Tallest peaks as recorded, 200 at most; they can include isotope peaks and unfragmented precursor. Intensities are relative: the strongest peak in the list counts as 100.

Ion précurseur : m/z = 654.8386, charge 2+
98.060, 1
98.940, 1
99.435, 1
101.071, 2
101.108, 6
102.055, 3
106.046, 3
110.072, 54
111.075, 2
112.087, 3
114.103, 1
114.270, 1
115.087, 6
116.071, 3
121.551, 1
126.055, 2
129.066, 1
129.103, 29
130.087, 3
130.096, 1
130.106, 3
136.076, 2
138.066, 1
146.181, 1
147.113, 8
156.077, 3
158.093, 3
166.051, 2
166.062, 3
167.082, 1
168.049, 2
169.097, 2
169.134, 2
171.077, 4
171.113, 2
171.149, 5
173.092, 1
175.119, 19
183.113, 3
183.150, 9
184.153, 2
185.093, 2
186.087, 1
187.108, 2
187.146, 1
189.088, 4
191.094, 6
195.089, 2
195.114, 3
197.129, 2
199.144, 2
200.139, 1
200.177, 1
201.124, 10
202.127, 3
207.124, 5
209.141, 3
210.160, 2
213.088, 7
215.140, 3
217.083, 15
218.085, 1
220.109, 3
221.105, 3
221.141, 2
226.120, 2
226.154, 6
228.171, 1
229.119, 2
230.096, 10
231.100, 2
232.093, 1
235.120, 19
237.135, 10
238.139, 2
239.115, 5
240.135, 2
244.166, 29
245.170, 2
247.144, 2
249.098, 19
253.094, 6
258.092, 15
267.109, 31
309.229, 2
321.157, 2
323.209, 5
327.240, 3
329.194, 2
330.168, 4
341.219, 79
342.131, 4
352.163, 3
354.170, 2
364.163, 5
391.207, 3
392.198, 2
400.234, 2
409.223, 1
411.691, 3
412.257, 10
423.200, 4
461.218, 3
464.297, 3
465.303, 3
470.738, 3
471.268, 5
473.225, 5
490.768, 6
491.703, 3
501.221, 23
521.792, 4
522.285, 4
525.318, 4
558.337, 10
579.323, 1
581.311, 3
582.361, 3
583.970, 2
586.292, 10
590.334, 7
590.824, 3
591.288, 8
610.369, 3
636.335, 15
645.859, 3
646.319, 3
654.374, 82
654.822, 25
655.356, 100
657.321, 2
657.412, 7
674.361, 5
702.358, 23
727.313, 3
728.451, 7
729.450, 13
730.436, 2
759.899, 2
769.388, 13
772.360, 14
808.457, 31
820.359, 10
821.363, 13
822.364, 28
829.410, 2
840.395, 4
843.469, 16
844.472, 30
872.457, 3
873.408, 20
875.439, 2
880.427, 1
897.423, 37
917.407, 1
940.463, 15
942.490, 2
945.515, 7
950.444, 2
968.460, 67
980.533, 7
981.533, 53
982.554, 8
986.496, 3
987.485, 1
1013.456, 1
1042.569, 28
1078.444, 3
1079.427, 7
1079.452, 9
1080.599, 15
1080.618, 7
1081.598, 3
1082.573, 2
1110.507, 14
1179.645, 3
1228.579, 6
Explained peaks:
* 147.113 = y1 +K
* 244.166 = y2 +P
* 341.219 = y3 +P
* 412.257 = y4 +A
* 582.361 = y6 +LG
* 808.457 = y8 +PE
* 945.515 = y9 +H
* 1042.569 = y10 +P
* 521.792 = y10++
* 267.109 = b2 +[+42.0106]-SH
* 364.163 = b3 +P
* 501.221 = b4 +H
* 727.313 = b6 +PE
* 840.395 = b7 +L
* 897.423 = b8 +G
* 968.460 = b9 +A
* 129.103 = y1-H2O
* 130.087 = y1-NH3
* 226.154 = y2-H2O
* 323.209 = y3-H2O
* 581.311 = y11-H2O++
* 249.098 = b2-H2O
* 950.444 = b9-H2O
* 102.055 = a1
* 239.115 = a2
* 473.225 = a4
* 940.463 = a9
* 101.071 = internal GA-CO
* 129.066 = internal GA
* 169.097 = internal AP
* 171.113 = internal LG
* 195.114 = internal PP
* 207.124 = internal HP-CO
* 226.120 = internal GAP
* 235.120 = internal HP
* 461.218 = internal PHPE
* 101.108 = imm K
* 110.072 = imm H
* 111.075 = imm H isotope
* 130.106 = y1-H2O isotope
* 245.170 = y2 isotope
Suggested sequence: [+42.0106]-SHPHPELGAPPK
Assignment confidence: 99%
PTMs: acetylation on the N-terminus | Chemical formula: C59H89N17O17 | Monoisotopic mass: 1307.6622 Da | Share of listed intensity explained: 38% | From protein: Ribonuclease J (rnj, A0ABY3YXA4) | Species: Streptomyces rimosus | Neutral mass: 1307.663 Da

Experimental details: Species of origin: Streptomyces rimosus subsp. rimosus. Sample details: material: cells. Proteolysis: trypsin. The mass spectrometer used for acquisition was Q Exactive HF. Fragment peaks have been charge-reduced to 1+ wherever their charge could be determined.